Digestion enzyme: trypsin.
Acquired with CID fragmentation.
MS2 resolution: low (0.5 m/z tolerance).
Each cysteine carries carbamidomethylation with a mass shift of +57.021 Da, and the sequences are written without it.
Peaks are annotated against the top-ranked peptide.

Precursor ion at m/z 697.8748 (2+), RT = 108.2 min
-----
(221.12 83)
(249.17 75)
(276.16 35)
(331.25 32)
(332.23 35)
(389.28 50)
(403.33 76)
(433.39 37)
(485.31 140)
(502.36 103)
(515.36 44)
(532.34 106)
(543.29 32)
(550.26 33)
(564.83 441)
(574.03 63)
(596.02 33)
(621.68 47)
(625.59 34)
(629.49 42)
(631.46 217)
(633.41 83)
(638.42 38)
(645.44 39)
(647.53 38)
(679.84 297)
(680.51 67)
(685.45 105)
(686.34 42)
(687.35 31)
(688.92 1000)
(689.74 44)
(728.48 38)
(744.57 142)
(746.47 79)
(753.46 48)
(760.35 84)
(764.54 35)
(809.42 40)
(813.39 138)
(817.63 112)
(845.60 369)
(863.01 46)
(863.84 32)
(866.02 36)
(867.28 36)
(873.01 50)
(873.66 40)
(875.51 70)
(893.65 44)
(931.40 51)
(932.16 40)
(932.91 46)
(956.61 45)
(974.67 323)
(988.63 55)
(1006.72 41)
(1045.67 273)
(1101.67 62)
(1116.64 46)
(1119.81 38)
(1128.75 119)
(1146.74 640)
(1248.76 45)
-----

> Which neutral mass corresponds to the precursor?
Mass (neutral) 1393.735 Da, computed as (m/z − 1.00728) × 2.

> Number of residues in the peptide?
Length: 12 residues.

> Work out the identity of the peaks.
276.16 is y_2; 389.28 is y_3; 502.36 is y_4; 631.46 is y_5; 744.57 is y_6; 845.60 is y_7; 974.67 is y_8; 1045.67 is y_9; 1146.74 is y_10; 574.03 is y_10++; 647.53 is y_11++; 249.17 is b_2; 550.26 is b_5; 764.54 is b_7; 893.65 is b_8; 1006.72 is b_9; 1119.81 is b_10; 1248.76 is b_11; 485.31 is y_4-NH3; 956.61 is y_8-H2O; 1128.75 is y_10-H2O; 564.83 is y_10-H2O++; 332.23 is b_3-H2O; 403.33 is b_4-H2O; 532.34 is b_5-H2O; 633.41 is b_6-H2O; 746.47 is b_7-H2O; 875.51 is b_8-H2O; 988.63 is b_9-H2O; 1101.67 is b_10-H2O; 221.12 is a_2; 688.92 is p-H2O++

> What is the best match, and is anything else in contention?
TFTAETLELLEK
Match confidence: 99%
Lower-ranked matches: n/a

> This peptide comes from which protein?
Uncharacterized protein (ACR79_02820, W8U6A7), residues 8 to 19; the same sequence is also encoded elsewhere (other genes: 1).